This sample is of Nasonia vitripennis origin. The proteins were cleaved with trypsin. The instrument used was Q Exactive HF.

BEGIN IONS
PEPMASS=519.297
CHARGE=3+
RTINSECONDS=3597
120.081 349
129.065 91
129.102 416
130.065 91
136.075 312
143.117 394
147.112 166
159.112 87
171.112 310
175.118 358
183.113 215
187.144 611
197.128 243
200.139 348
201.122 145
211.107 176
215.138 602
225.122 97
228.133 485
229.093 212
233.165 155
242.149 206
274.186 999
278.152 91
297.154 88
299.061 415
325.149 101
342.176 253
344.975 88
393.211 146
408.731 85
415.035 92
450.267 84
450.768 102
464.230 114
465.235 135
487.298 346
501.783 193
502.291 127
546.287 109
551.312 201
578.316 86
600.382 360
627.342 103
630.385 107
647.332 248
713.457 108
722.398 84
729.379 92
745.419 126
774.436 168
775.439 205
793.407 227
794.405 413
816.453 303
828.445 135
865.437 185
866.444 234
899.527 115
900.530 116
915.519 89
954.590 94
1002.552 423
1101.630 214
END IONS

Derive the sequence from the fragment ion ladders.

The precursor, m/z 519.297 with charge state 3+, has neutral mass 1554.869 Da.

y series, reading in from the C-terminus, initial value water plus a proton (19.018):
y1 175.118: +156.100 = R
y2 274.186: +99.068 = V
y4 502.291: +228.105 = tentatively D + L/I, or E + V, or M + P, or N + N, order unknown
y5 630.385: +128.094 = K
y6 745.419: +115.034 = D
y7 816.453: +71.034 = A
y8 915.519: +99.066 = V
y9 1002.552: +87.033 = S
y10 1101.630: +99.078 = V
Interval from the last y ion to the full peptide (MH+): 454.25 = unidentified residues

b series, N-terminal end first, starting from the mass of a proton (1.007):
b2 228.133: +227.126 = tentatively A + R, or L/I + N, or Q + V, order unknown
b3 342.176: +114.043 = N

Given the precursor mass, the b ion at 342.176 and the y ion at 1101.630 break bonds that are 113.08 apart: L/I

So far the sequence reads {227.126}NLVSVADK{228.105}VR, with masses in place of the unread parts. Mass does not tell L from I, so L stands for either.

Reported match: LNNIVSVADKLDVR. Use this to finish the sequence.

- LN: calculated 227.127, observed 227.126
- LD: calculated 228.111, observed 228.105
The whole peptide comes to 1554.873 Da, against 1554.869 measured.

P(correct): 0.99
What each peak is:
- y1, 175.118
- a2, 200.139
- b2-17, 211.107
- b2, 228.133
- y2, 274.186
- b3-17, 325.149
- b3, 342.176
- y7^2+, 408.731
- y9^2+, 501.783
- y4, 502.291
- y10^2+, 551.312
- y5, 630.385
- y6, 745.419
- y7, 816.453
- y8, 915.519
- y9, 1002.552
- y10, 1101.630
Likely interfering peptide: GLAFTLEER [z=2] - b2 171.112, b3 242.149, y4 546.287, y5 647.332, y6 794.405, y7 865.437